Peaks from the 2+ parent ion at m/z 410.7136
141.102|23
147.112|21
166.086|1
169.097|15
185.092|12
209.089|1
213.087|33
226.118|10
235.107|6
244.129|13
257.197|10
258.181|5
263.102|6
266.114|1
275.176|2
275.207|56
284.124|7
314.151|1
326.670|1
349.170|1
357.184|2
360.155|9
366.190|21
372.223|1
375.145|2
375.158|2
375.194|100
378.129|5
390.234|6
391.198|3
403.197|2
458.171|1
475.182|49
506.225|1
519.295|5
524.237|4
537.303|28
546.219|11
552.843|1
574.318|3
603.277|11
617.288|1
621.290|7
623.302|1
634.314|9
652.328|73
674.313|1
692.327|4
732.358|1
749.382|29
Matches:
#1 APDFDKK, probability 0.99
Formula: C37H57N9O12
Mass error: -0.0 ppm
Intensity explained: 93%
Protein's organism: Bdellovibrio bacteriovorus
Order not fixed by the main ion series: none
Ions assigned:
  141.102 a2
  147.112 y1
  169.097 b2
  185.092 int. PD-CO
  213.087 int. PD
  235.107 int. DF-CO
  244.129 int. DK
  257.197 y2-H2O
  258.181 y2-NH3
  263.102 int. DF
  266.114 b3-H2O
  275.207 y2
  284.124 b3
  326.670 y5 2+
  360.155 int. PDF
  366.190 y6-H2O 2+
  372.223 y3-H2O
  375.194 y6 2+
  378.129 int. DFD
  390.234 y3
  391.198 int. FDK
  475.182 int. PDFD
  506.225 int. DFDK
  519.295 y4-H2O
  537.303 y4
  546.219 b5
  603.277 int. PDFDK
  634.314 y5-H2O
  652.328 y5
  674.313 b6
  732.358 y6-NH3
  749.382 y6

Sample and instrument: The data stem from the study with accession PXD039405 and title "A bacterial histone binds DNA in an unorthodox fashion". The sample: organism: Bdellovibrio bacteriovorus; material: cells; extract: whole cell extract; method: Q Exactive, HCD, 120 min gradient. The protein sample was treated with trypsin for digestion. The spectra were recorded with HCD fragmentation.